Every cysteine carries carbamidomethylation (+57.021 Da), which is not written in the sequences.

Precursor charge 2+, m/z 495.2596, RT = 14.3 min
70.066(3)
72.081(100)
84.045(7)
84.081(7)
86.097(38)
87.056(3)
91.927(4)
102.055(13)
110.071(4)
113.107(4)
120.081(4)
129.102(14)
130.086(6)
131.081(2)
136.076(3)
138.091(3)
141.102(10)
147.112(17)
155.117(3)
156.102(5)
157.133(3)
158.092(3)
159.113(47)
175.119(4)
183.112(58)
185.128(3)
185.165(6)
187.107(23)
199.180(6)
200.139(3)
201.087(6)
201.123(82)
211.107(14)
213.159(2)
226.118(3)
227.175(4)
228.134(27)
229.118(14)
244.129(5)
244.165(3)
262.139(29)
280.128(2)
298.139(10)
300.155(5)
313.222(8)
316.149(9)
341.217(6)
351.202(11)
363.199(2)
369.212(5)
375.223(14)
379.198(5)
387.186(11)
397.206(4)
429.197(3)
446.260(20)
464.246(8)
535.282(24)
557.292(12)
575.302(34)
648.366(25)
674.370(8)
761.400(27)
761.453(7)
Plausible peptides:
1. EVSVEALDK (99%)
Modifications: none
Elemental formula: C42H72N10O17
Error: -3.1 ppm
Intensity explained: 68%
Backbone bonds with an ion: 7 of 8
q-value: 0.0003
Organism: Coprothermobacter proteolyticus
Observed mass: 988.505 Da
Matched peaks:
  72.081 imm. V
  84.045 imm. E-H2O
  84.081 imm. K-NH3
  86.097 imm. L/I
  102.055 a(1)
  129.102 y(1)-H2O
  130.086 y(1)-NH3
  147.112 y(1)
  157.133 int. AL-CO
  159.113 int. VS-CO
  185.128 int. AL
  187.107 int. VS
  201.087 int. EA
  201.123 a(2)
  211.107 b(2)-H2O
  229.118 b(2)
  244.129 y(2)-H2O
  262.139 y(2)
  298.139 b(3)-H2O
  300.155 int. VEA
  316.149 b(3)
  375.223 y(3)
  387.186 int. SVEA
  397.206 b(4)-H2O
  429.197 int. EALD
  446.260 y(4)
  557.292 y(5)-H2O
  575.302 y(5)
  674.370 y(6)
  761.400 y(7)
Likely interfering peptide: AGVILATTSR (2+, m/z 494.79): y(1) 175.119, b(3) 228.134, b(4) 341.217, y(3) 363.199, y(4) 464.246, y(5) 535.282, y(6) 648.366, y(7) 761.453

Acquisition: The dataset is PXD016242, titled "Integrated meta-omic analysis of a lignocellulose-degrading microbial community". Experimental condition: organism: SEM1b microbial consortium (Ruminiclostridium thermocellum, Coprothermobacter proteolyticus, Methanothermobacter thermautotrophicus and others); material: cells from culture; medium: spruce cellulose medium; time: 18 h. The proteins underwent trypsin digestion. For these measurements the instrument was Q Exactive and fragmentation was done by HCD.